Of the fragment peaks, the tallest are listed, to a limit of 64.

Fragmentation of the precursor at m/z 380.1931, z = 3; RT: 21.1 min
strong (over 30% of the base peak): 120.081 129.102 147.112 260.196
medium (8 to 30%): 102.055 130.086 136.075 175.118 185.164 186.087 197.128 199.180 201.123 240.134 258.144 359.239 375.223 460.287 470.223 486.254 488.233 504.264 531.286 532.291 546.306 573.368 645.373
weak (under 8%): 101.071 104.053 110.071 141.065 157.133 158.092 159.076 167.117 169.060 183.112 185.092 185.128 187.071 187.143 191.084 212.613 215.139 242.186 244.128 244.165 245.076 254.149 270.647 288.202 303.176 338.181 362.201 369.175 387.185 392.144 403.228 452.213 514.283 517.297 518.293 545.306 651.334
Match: KEETFEDIK, 0.99
Monoisotopic mass: 1137.5554 Da; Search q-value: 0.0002; Order not fixed by the main ion series: K1-E2
Annotated peaks: 102.06 is immonium E | 120.08 is immonium F | 129.10 is y1-H2O | 130.09 is y1-NH3 | 147.11 is y1 | 185.09 is b3-H2O(2+) | 240.13 is b2-H2O | 242.19 is y2-H2O | 245.08 is internal ED | 258.14 is b2 | 260.20 is y2 | 369.18 is b3-H2O | 375.22 is y3 | 387.19 is b3 | 392.14 is internal FED | 470.22 is b4-H2O | 486.25 is y4-H2O | 488.23 is b4 | 504.26 is y4 | 651.33 is y5

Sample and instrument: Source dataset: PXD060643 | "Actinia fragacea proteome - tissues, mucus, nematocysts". organism=Actinia fragacea. Recorded for this sample: material: nematocysts; extract: SDT buffer protein extract, trypsin digest. Proteolytic enzyme: trypsin. Mass spectrometer: Q Exactive HF.